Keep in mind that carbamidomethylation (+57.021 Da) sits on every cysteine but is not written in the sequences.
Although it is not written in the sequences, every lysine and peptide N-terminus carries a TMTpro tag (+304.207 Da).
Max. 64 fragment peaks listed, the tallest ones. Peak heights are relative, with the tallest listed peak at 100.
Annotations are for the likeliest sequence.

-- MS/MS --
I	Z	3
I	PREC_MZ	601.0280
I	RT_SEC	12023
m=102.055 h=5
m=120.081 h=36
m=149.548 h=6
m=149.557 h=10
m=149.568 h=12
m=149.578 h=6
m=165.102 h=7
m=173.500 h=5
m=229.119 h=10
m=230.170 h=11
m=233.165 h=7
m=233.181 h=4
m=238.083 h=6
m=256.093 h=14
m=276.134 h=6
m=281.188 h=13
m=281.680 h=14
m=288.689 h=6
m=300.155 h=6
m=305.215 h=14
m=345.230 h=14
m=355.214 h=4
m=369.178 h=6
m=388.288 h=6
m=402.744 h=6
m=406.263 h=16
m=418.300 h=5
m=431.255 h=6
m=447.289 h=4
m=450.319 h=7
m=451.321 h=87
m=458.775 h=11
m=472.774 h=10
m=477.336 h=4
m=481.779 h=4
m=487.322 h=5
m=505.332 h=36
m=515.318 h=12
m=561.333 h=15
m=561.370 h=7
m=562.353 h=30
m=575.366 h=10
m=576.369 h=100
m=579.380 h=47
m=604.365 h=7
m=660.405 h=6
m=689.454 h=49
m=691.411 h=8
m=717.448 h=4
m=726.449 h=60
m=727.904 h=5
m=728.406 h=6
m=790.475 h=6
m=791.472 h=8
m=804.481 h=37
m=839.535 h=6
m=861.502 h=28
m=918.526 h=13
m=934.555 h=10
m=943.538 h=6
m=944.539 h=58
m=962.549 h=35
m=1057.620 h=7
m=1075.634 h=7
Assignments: y1+ at 451.321 | y2+ at 579.380 | y3+ at 726.449 | y4+ at 839.535 | b1+ at 406.263 | b2+ at 505.332 | b3+ at 576.369 | b4+ at 689.454 | b5+ at 804.481 | b6+ at 861.502 | b7+ at 962.549 | b8+ at 1075.634 | y2-H2O+ at 561.370 | y2-NH3+ at 562.353 | y2-NH3++ at 281.680 | y3-NH3++ at 355.214 | b2-H2O+ at 487.322 | b7-H2O+ at 944.539 | b8-H2O+ at 1057.620 | a2+ at 477.336 | a7+ at 934.555 | LD internal at 229.119 | FQ internal at 276.134 | ALD internal at 300.155 | imm F at 120.081 | cleaved tag at 305.215
Candidate: TVALDGTLFQK (0.99)
Calculated mass: 1800.0642 Da
Mass error: -1.1 ppm
Share of listed intensity explained: 71%
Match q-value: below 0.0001
Protein: Structural maintenance of chromosomes protein 1A (Smc1a, Q9CU62)
Organism: Mus musculus
Neutral mass: 1800.062 Da
Residues whose order the peaks leave open: none

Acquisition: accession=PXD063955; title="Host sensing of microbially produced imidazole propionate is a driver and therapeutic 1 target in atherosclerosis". Material from Mus musculus was analysed. The sample was digested using trypsin. Fragmentation was carried out by HCD, with Orbitrap Fusion as the instrument.